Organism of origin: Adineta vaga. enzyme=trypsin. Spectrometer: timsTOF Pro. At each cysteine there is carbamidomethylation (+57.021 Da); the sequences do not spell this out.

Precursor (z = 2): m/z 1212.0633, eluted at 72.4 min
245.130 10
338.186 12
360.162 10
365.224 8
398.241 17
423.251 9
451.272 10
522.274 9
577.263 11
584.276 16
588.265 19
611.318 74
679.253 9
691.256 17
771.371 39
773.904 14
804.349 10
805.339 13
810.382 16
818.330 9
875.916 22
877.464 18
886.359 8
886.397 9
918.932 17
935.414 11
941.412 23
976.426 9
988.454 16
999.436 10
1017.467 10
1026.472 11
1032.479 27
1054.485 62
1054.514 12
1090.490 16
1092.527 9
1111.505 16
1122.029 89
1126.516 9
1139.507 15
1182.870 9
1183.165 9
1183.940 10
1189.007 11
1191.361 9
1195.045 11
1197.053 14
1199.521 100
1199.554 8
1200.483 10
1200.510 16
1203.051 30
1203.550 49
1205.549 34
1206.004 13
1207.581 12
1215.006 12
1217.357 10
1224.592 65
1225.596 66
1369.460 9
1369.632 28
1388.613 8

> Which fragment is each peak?
y6	771.371
y7	886.397
y10	1199.521
y12	1369.632
y14++	810.382
y18++	1032.479
b2	245.130
b3	360.162
b5	588.265
b7	804.349
b8	941.412
b9	1054.485
b10	1111.505
b11	1224.592
parent-H2O++	1203.051
parent-NH3++	1203.550
internal PDTDYS	679.253
b11 isotope	1225.596

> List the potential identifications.
LMDLDSEHLGIPDTDYSCTIK
Confidence: 99%